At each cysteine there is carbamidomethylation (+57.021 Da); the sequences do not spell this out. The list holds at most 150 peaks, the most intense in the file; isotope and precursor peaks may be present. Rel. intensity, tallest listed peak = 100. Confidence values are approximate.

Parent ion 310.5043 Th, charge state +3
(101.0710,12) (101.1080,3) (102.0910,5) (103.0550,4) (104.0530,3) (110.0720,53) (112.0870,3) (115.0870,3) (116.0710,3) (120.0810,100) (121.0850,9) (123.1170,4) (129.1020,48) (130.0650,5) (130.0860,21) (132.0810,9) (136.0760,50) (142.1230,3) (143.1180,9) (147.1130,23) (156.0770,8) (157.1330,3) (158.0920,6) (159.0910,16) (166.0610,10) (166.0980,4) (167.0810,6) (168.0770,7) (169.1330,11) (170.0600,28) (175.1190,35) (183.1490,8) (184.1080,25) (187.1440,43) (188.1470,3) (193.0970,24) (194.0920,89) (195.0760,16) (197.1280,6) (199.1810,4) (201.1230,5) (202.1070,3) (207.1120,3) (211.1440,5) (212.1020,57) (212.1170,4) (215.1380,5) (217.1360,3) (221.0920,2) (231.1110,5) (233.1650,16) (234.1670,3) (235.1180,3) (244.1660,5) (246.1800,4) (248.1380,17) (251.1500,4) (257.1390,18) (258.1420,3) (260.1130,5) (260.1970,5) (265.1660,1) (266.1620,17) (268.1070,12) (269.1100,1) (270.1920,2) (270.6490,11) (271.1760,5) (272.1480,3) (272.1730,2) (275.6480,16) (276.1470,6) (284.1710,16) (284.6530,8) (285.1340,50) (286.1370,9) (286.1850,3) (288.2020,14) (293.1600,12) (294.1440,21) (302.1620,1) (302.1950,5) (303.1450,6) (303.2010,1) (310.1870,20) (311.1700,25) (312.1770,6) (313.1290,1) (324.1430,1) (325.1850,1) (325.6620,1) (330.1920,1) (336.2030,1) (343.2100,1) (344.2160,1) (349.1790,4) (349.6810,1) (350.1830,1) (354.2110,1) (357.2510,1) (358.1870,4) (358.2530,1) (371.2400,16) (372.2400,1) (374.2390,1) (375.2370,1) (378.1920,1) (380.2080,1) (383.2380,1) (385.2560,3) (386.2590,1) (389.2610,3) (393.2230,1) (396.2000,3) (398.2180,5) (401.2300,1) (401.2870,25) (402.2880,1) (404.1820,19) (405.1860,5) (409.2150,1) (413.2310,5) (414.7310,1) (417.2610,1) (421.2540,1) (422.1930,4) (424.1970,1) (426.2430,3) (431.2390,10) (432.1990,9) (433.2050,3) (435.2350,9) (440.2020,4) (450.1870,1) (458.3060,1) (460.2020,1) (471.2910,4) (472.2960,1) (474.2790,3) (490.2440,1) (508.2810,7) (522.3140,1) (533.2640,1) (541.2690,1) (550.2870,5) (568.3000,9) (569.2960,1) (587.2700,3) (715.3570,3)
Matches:
1. TLFHFHK: almost certain
Calculated monoisotopic mass: 928.4919 Da
Error: -0.9 ppm
Matched intensity: 30%
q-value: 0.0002
Protein: DNA-directed RNA polymerase subunit (NCU03986, Q7RXJ6)
Position in protein: 829-835
Organism: Neurospora crassa
Precursor neutral mass: 928.491 Da
Stretches of unproven order: none
Fragment ions:
101.1080  imm K
110.0720  imm H
120.0810  imm F
121.0850  imm F iso1
129.1020  y1-H2O
130.0860  y1-NH3
147.1130  y1
187.1440  a2
188.1470  a2 iso1
197.1280  b2-H2O
215.1380  b2
266.1620  y2-H2O
284.1710  y2
284.6530  y4++
358.1870  y5++
398.2180  internal LFH
413.2310  y3-H2O
414.7310  y6++
422.1930  internal HFH
431.2390  y3
432.1990  internal FHF
433.2050  internal FHF iso1
550.2870  y4-H2O
568.3000  y4
715.3570  y5

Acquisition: Material from Neurospora crassa was analysed. Sample details: strain: FGSC 2489; genotype: wild type; medium: Vogel's salts, pre-grown on 2% sucrose; treatment: glucomannodextrins; dose: 2 mM; time: 2 minute. Enzyme: trypsin. Which instrument? Q Exactive.